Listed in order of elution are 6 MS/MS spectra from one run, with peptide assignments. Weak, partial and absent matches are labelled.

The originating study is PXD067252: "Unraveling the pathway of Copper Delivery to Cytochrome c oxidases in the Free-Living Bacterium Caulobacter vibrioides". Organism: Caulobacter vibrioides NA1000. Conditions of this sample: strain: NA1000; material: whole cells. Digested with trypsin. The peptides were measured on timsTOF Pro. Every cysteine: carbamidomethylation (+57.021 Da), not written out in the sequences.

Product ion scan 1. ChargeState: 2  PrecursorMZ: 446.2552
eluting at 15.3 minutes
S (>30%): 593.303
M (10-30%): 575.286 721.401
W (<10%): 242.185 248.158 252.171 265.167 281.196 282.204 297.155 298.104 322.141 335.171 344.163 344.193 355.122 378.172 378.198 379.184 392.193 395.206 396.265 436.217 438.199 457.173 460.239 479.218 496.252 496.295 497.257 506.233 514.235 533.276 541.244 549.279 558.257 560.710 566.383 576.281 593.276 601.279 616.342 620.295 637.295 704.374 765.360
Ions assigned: 395.21 -> y3 | 496.25 -> y4 | 593.30 -> y5 | 297.16 -> y5(2+) | 721.40 -> y6 | 396.27 -> b4 | 378.17 -> y3-NH3 | 479.22 -> y4-NH3 | 575.29 -> y5-H2O | 576.28 -> y5-NH3 | 704.37 -> y6-NH3 | 281.20 -> b3-H2O | 242.19 -> IK internal | 322.14 -> TYG internal
Top hit: GIKPTYGR (95%)
Elemental formula: C40H66N12O11; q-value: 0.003; Order not fixed by the main ion series: G1-I2, Y6-R8

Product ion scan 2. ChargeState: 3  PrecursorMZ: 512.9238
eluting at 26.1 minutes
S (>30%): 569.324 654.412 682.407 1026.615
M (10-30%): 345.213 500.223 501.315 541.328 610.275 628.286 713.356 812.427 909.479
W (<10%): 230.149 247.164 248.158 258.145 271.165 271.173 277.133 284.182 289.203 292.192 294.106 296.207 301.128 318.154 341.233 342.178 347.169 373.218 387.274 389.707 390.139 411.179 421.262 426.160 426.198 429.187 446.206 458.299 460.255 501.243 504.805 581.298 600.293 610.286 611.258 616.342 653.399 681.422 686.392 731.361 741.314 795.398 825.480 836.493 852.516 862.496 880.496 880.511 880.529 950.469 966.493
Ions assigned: 387.27 -> y3 | 501.32 -> y4 | 616.34 -> y5 | 713.36 -> y6 | 812.43 -> y7 | 909.48 -> y8 | 966.49 -> y9 | 301.13 -> b2 | 429.19 -> b3 | 500.22 -> b4 | 628.29 -> b6 | 271.17 -> y2-NH3 | 795.40 -> y7-NH3 | 411.18 -> b3-H2O | 277.13 -> b5-H2O(2+) | 610.28 -> b6-H2O | 611.26 -> b6-NH3 | 600.29 -> a6 | 426.16 -> VD(-h2o)DN internal
Top hit: HYQAAGPVD(-h2o)DNVLR (85%) / HYQAAGPVDD(-h2o)NVLR (5%)
Elemental formula: C67H101N21O21; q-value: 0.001; Order not fixed by the main ion series: H1-Y2, V12-R14

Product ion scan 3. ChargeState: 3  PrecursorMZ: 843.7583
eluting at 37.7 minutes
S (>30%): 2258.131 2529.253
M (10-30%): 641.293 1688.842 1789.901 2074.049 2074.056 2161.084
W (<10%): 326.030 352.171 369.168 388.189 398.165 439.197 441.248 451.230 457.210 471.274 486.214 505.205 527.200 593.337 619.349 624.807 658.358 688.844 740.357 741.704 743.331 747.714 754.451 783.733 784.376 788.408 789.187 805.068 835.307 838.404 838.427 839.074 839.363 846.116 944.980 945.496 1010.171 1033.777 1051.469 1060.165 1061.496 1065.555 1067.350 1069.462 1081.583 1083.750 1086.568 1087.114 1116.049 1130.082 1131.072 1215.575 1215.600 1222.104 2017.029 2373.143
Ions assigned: 1688.84 -> y15 | 1789.90 -> y16 | 944.98 -> y17(2+) | 2017.03 -> y18 | 2074.05 -> y19 | 2161.08 -> y20 | 2258.13 -> y21 | 2373.14 -> y22 | 1215.60 -> y23(2+) | 641.29 -> b7 | 740.36 -> b8 | 2529.25 -> p | 505.21 -> NNFE internal
Top hit: VGDPSGQVTNNFEIMRPGVGLADR (90%)
Elemental formula: C107H173N33O36S; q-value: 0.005; Order not fixed by the main ion series: N10-R24

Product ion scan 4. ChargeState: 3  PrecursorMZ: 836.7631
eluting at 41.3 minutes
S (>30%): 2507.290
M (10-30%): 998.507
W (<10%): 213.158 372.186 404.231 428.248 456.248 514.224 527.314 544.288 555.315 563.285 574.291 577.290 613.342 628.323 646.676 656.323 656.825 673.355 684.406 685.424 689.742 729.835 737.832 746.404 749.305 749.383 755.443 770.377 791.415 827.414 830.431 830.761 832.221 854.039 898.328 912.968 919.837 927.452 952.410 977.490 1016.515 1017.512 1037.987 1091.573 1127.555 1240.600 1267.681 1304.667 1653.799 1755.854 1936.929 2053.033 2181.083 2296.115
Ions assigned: 791.42 -> y6 | 1016.52 -> y8 | 977.49 -> y18(2+) | 2053.03 -> y19 | 2181.08 -> y21 | 2296.12 -> y22 | 213.16 -> b2 | 456.25 -> b5 | 555.32 -> b6 | 755.44 -> b8 | 544.29 -> y4-NH3 | 998.51 -> y8-H2O | 1127.56 -> y9-H2O | 1936.93 -> y18-NH3 | 428.25 -> a5 | 830.76 -> p-H2O(3+) | 656.32 -> PQTETV internal | 1017.51 -> y8+i
Top hit: VLDGAVTVLD(-h2o)GNAGVEPQTETVWR (15%) / VLDGAVTVLDGNAGVE(-h2o)PQTETVWR (15%)

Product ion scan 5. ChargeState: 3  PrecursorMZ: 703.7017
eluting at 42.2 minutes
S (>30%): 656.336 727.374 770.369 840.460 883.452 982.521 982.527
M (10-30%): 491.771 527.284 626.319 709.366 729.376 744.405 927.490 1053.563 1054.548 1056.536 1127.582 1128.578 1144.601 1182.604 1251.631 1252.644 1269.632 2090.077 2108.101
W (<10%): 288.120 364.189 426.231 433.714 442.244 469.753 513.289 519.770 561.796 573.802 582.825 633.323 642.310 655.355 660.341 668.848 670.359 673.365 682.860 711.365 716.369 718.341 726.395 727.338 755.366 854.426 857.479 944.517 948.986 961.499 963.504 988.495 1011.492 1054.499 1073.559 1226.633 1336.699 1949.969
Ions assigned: no assignments
Top hit: no peptide assigned

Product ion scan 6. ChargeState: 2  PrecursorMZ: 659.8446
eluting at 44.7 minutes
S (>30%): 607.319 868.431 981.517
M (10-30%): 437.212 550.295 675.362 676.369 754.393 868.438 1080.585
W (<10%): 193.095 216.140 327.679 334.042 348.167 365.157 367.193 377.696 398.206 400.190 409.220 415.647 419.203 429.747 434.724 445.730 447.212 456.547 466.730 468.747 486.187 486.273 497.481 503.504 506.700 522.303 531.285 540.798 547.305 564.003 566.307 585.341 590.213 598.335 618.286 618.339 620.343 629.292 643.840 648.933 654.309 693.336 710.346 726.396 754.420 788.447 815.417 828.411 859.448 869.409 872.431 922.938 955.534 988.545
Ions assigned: 437.21 -> b4 | 550.30 -> b5 | 607.32 -> b6 | 754.39 -> b7 | 377.70 -> b7(2+) | 868.43 -> b8 | 434.72 -> b8(2+) | 981.52 -> b9 | 1080.59 -> b10 | 540.80 -> b10(2+) | 348.17 -> b3-H2O | 419.20 -> b4-H2O | 409.22 -> a4 | 522.30 -> a5 | 726.40 -> a7
Top hit: HLDALGFNLVGY (99%)
Elemental formula: C62H91N15O17; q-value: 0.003; Order not fixed by the main ion series: H1-A4, G11-Y12